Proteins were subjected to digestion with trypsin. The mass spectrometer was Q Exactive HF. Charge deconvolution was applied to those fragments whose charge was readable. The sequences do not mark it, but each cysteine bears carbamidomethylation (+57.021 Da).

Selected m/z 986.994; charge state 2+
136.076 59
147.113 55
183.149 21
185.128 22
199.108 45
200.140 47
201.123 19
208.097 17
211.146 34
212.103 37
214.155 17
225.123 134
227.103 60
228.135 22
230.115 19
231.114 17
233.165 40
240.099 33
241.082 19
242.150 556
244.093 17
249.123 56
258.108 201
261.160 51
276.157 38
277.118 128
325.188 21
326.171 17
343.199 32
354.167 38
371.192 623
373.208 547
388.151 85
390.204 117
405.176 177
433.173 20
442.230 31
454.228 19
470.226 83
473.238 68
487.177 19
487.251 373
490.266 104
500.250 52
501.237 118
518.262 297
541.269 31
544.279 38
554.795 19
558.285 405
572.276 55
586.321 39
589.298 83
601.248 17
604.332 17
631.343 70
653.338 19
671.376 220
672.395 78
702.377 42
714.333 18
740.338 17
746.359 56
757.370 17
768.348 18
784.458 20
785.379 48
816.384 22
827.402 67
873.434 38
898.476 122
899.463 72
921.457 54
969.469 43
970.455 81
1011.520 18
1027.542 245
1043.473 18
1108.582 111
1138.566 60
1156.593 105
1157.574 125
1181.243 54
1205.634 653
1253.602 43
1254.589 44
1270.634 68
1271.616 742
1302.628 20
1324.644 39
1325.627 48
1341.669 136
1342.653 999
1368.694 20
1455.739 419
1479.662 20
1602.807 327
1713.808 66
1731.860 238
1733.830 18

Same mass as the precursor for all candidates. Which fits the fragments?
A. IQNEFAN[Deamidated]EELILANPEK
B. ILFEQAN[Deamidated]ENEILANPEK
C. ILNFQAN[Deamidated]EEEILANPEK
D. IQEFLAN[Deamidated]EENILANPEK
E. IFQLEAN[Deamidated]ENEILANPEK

Candidate D: IQEFLAN[Deamidated]EENILANPEK.

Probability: 95%
Fragment annotation: {"y12": 1342.653, "y11": 1271.616, "b3": 371.192, "b2": 242.150, "y3": 373.208, "y13": 1455.739, "y5": 558.285, "y4": 487.251, "y14": 1602.807, "b4": 518.262, "y9": 1027.542, "y15": 1731.860, "y6": 671.376, "int. QE": 258.108, "int. QEF": 405.176, "b2-NH3": 225.123, "int. EF": 277.118, "b4-NH3": 501.237, "int. EFL": 390.204, "y10": 1156.593, "a4": 490.266, "y4-NH3": 470.226, "b5": 631.343, "y10-H2O": 1138.566, "int. PE": 227.103, "int. EF-CO": 249.123, "y1": 147.113, "y16-H2O++": 921.457, "b4-H2O": 500.250, "int. FL": 261.160, "y12-NH3": 1325.627, "int. NI-CO": 200.140, "int. PE-CO": 199.108, "y11-NH3": 1254.589, "y11-H2O": 1253.602, "b6": 702.377, "int. FL-CO": 233.165, "y12-H2O": 1324.644, "y2": 276.157, "b3-NH3": 354.167, "int. NP": 212.103, "int. QE-H2O": 240.099, "a3": 343.199, "y5-NH3": 541.269, "int. LA": 185.128, "int. NI": 228.135, "b11": 1302.628, "y7": 784.458, "int. QE-CO": 230.115, "int. EN": 244.093, "a2": 214.155}